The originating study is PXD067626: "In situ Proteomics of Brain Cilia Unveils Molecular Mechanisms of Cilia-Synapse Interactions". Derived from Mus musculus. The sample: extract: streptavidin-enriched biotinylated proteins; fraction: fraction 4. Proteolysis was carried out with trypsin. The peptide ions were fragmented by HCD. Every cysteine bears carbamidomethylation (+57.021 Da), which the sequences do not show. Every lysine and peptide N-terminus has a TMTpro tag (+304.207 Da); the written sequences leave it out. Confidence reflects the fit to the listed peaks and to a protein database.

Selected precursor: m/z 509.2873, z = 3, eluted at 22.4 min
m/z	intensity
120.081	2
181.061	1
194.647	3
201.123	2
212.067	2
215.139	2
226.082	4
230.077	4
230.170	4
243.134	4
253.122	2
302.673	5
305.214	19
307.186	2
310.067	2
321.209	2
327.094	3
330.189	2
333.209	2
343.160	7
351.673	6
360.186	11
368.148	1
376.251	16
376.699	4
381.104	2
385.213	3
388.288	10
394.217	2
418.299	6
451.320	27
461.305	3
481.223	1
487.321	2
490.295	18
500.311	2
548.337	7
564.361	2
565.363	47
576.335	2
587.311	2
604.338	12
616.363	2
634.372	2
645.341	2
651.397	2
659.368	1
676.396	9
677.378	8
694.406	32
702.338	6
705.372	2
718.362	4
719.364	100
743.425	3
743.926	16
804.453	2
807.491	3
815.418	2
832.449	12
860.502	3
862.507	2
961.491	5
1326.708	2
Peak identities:
y1+: 451.320
y2+: 565.363
y3+: 694.406
y4+: 807.491
b1+: 376.251
b2+: 490.295
b3+: 604.338
b4+: 719.364
b5+: 832.449
b6+: 961.491
y2-NH3+: 548.337
y3-H2O+: 676.396
y3-NH3+: 677.378
b3-NH3+: 587.311
b4-NH3+: 702.338
b5-NH3+: 815.418
a5+: 804.453
int LE-CO: 215.139
int ND: 230.077
int LE: 243.134
int NDL: 343.160
intact tag: 305.214
Best hit: ANNDLENK (99%)
Mods: only the fixed ones
Precursor mass error: +0.5 ppm
Matched intensity: 72%
Bonds covered: 7 of 7
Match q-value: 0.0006
Source protein: Keratin, type I cytoskeletal 9 (KRT9, P35527)
Taxon: Homo sapiens
Neutral mass: 1524.840 Da